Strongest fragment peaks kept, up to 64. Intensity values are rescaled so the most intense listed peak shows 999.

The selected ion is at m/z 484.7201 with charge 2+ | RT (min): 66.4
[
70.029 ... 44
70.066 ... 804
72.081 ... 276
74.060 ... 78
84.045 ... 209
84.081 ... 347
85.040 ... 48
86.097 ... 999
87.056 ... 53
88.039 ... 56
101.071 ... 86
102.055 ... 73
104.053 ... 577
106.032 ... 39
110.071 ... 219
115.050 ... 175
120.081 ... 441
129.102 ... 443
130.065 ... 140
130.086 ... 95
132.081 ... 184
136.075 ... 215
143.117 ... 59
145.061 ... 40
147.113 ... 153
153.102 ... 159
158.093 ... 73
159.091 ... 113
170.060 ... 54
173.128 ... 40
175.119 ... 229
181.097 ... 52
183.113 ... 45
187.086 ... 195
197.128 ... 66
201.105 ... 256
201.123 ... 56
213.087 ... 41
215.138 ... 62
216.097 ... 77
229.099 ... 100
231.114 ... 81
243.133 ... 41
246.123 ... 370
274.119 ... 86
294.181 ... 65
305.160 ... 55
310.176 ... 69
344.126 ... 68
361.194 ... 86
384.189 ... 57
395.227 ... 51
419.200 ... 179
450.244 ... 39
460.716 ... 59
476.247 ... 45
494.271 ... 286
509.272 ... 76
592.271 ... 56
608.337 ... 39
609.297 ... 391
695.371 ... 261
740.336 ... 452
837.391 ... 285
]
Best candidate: MPMDATFR, probability 99%
Formula: C41H65N11O12S2
Calculated monoisotopic mass: 967.4256 Da
Mass error: +0.1 ppm
Bond coverage: 5 of 7
From protein: NDUFB6 (MEDL_17043, A0A8S3R5L2)
Protein positions: 99-106
Neutral mass: 967.426 Da
Assigned peaks: 70.066 -> imm. P, 74.060 -> imm. T, 88.039 -> imm. D, 104.053 -> imm. M, 120.081 -> imm. F, 158.093 -> y1-NH3, 175.119 -> y1, 201.105 -> a2, 229.099 -> b2, 305.160 -> y2-NH3, 344.126 -> int PMD, 419.200 -> y7++, 494.271 -> y4, 592.271 -> y5-NH3, 609.297 -> y5, 740.336 -> y6, 837.391 -> y7

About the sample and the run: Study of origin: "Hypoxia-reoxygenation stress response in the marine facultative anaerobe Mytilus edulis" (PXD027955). Species sampled: Mytilus edulis. Sample details: material: digestive gland mitochondria; extract: phosphoprotein enrichment; treatment: hypoxia-reoxygenation (10 min anoxia, 15 min reoxygenation). The proteins had been digested by trypsin. Spectra from Q Exactive.